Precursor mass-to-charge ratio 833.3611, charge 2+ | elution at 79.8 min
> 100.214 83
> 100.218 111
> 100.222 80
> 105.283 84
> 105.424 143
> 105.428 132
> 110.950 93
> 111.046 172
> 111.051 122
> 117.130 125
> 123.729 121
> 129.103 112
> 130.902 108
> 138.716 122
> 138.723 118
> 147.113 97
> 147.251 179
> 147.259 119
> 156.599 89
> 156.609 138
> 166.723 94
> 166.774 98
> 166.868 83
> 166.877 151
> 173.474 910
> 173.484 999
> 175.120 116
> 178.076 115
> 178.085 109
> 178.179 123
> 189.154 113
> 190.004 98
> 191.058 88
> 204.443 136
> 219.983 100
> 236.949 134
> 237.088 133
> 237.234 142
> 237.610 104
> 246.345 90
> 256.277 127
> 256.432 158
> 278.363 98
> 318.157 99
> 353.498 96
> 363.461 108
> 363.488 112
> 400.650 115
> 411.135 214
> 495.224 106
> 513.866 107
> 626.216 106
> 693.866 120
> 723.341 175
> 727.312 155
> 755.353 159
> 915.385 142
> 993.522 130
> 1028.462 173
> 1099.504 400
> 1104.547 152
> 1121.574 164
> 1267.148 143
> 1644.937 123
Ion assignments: 175.120 y1, 755.353 y6, 915.385 y7, 1028.462 y8, 1099.504 y9, 129.103 a2
Shortlist:
1. GVSYC[Carbamidomethyl]ALC[Carbamidomethyl]DGNFFR (fairly confident, 90%)
Formula: C72H104N20O22S2
Precursor mass error: +0.1 ppm
Explained intensity: 11%
Backbone bonds with an ion: 5 of 13
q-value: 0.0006
Protein match: Thioredoxin-disulfide reductase (trxB-2, Q72B02)
Residues: 129-142

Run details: The sample material stems from Nitratidesulfovibrio vulgaris str. Hildenborough. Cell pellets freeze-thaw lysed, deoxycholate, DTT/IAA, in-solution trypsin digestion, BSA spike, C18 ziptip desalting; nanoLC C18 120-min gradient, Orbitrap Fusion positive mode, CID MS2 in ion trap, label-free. Sample conditions: strain: Hildenborough DSM 644; material: whole cell pellet; treatment: no sulfamethoxazole; dose: 0 µM; medium: hydrogen, acetate, sulfate; time: day 31, late stationary phase; extract: tryptic digest of crude extract. Cleavage enzyme: trypsin. Instrument and fragmentation method: Orbitrap Fusion, HCD.